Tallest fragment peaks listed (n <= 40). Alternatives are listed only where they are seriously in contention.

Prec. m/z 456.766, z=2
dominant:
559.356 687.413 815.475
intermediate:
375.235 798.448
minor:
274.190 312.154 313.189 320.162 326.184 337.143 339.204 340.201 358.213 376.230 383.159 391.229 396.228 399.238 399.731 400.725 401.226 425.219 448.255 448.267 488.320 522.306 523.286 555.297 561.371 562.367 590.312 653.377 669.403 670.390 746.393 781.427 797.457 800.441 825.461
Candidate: PQQAIVTR
ID confidence: confident
Explained intensity: 83% | Bond coverage: 5 of 7 | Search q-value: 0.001 | Neutral mass: 911.517 Da | Order not shown by the fragments: V6-R8
Peaks accounted for: y3 +VTR = 375.24; y4 +I = 488.32; y5 +A = 559.36; y6 +Q = 687.41; y7 +Q = 815.48; b4 = 425.22; y3-NH3 = 358.21; y6-H2O = 669.40; y6-NH3 = 670.39; y7-H2O = 797.46; y7-NH3 = 798.45; y7-H2O(2+) = 399.24; y7-NH3(2+) = 399.73; a3 = 326.18; precursor-NH3(2+) = 448.26; int QAI = 313.19

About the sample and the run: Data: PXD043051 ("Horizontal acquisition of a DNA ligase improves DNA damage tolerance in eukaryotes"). Biological source: Adineta vaga. Peptides were produced with trypsin as the protease. What were the spectra measured on? timsTOF Pro.